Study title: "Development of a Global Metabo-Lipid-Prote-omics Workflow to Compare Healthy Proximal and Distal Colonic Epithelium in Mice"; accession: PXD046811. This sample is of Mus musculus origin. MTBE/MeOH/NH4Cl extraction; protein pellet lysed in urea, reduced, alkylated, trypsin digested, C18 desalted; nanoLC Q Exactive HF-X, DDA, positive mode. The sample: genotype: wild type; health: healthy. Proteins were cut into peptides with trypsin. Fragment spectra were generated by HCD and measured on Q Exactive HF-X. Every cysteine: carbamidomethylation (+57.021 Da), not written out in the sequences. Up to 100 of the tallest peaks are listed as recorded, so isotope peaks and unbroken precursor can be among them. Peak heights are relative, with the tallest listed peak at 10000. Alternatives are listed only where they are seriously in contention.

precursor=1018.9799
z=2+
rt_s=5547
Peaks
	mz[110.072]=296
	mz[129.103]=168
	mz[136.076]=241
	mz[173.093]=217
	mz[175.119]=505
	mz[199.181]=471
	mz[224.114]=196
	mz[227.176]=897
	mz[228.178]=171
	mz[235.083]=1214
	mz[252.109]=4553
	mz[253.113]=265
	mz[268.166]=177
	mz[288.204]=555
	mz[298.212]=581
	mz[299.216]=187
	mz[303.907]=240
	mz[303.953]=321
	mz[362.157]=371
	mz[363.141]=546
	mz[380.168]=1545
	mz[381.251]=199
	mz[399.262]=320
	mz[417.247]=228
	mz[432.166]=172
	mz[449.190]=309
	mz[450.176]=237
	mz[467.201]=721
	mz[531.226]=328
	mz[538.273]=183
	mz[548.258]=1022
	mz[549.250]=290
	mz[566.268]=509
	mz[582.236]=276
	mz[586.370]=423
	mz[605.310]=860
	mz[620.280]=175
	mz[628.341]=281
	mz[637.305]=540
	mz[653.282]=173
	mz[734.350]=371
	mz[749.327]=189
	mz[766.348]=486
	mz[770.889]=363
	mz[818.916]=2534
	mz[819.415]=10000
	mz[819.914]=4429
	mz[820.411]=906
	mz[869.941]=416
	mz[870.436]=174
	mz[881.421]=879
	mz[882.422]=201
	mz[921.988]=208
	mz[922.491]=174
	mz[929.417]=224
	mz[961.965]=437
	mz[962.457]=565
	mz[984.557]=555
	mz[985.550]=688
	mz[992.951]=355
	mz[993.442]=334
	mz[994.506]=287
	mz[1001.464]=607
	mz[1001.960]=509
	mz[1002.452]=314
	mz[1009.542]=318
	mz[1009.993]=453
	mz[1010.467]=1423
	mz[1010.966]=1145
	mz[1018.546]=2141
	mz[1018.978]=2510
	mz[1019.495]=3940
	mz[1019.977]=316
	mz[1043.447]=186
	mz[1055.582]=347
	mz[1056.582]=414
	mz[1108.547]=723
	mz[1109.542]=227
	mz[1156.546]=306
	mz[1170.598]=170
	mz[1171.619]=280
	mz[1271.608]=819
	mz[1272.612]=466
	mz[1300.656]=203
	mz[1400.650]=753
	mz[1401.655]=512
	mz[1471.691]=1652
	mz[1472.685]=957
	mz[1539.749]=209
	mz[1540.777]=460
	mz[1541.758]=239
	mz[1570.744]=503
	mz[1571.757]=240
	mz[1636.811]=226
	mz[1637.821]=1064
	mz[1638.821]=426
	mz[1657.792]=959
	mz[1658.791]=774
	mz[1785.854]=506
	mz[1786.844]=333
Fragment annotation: 252.11 is b2, 1018.98 is p^2+, 1471.69 is y12, 380.17 is b3, 1010.47 is p-NH3^2+, 235.08 is b2-NH3, 1010.97 is p-NH3^2+ isotope, 548.26 is b5-H2O, 1657.79 is y14, 1472.69 is y12 isotope, 881.42 is y7, 605.31 is y5, 1271.61 is y10, 1658.79 is y14 isotope, 1400.65 is y11, 1108.55 is y9, 467.20 is b4, 288.20 is y2, 363.14 is b3-NH3, 637.31 is b6, 1401.66 is y11 isotope, 566.27 is b5, 1785.85 is y15, 175.12 is y1, 1570.74 is y13, 766.35 is b7, 1272.61 is y10 isotope, 961.97 is y16^2+, 362.16 is b3-H2O, 734.35 is y6, 1786.84 is y15 isotope, 449.19 is b4-H2O, 1156.55 is b10, 110.07 is imm(H), 994.51 is y8, 253.11 is b2 isotope, 136.08 is imm(Y), 1571.76 is y13 isotope, 450.18 is b4-NH3, 417.25 is y3, 1109.54 is y9 isotope, 929.42 is b8, 882.42 is y7 isotope, 224.11 is a2, 749.33 is b7-NH3, 1043.45 is b9, 538.27 is a5, 620.28 is b6-NH3
What it could be:
  NHQSVAEYNIFEGMELR	confident, 99%
Modified residues: none | Elemental formula: C88H133N25O29S | Theoretical neutral mass: 2035.9422 Da | Precursor mass error: +1.5 ppm | From protein: Dihydropyrimidinase-related protein 3 (Dpysl3, Q62188) | Species: Mus musculus | Measured neutral mass: 2035.945 Da | Order taken from the database: G13-M14